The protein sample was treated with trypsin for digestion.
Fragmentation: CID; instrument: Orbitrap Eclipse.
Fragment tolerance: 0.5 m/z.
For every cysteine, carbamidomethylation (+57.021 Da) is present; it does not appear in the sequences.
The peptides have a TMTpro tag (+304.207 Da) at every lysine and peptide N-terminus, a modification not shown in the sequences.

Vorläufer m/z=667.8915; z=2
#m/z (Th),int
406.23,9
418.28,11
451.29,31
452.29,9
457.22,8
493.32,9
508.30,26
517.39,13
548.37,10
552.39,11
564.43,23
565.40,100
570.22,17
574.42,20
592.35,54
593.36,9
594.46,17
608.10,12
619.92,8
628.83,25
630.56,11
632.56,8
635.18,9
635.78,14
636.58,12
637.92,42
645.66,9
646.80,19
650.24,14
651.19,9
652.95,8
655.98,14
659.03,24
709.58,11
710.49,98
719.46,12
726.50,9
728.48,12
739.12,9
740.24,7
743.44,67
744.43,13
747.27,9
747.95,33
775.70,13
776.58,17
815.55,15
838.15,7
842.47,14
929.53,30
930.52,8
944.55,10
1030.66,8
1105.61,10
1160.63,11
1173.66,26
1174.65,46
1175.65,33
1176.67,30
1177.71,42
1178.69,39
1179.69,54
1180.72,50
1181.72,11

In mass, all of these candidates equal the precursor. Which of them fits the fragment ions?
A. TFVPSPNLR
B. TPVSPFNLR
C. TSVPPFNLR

Answer: C

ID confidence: firm, 99%
Fragment ions: 743.44 (y6), 592.35 (b3), 929.53 (y8), 659.03 (parent-H2O^2), 564.43 (a3), 574.42 (b3-H2O), 842.47 (y7), 744.43 (y6 iso1), 1160.63 (b8), 593.36 (b3 iso1), 406.23 (b1), 493.32 (b2), 1030.66 (b7-NH3), 930.52 (y8 iso1)